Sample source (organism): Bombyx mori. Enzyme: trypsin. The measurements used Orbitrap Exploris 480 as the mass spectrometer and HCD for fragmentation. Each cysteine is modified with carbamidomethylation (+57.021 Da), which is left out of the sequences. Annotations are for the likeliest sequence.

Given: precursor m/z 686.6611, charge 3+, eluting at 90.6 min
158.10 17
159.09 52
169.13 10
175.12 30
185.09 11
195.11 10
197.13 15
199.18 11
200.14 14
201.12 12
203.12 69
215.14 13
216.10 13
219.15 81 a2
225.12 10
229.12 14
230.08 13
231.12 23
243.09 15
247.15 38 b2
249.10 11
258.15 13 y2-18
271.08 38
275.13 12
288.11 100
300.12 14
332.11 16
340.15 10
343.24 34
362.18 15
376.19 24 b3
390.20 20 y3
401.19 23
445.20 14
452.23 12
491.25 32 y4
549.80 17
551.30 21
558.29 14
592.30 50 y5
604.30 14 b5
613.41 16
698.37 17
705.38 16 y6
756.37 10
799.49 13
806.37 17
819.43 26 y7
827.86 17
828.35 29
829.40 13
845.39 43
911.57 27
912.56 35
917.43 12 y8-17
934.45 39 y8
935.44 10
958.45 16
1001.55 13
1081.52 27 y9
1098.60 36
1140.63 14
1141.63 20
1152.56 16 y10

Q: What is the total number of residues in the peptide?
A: Peptide length = 18 residues.

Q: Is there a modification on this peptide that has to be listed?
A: No, none.

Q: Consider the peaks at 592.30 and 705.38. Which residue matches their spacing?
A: Measured gap 113.08 versus residue mass 113.08: a match to leucine or isoleucine (L/I).

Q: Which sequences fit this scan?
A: FVELDSSQAFDNLTTNEK
Confidence: 0.99
Not ruled out: none close

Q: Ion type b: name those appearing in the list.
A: b2, b3 and b5.

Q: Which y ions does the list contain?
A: y3, y4, y5, y6, y7, y8, y9 and y10.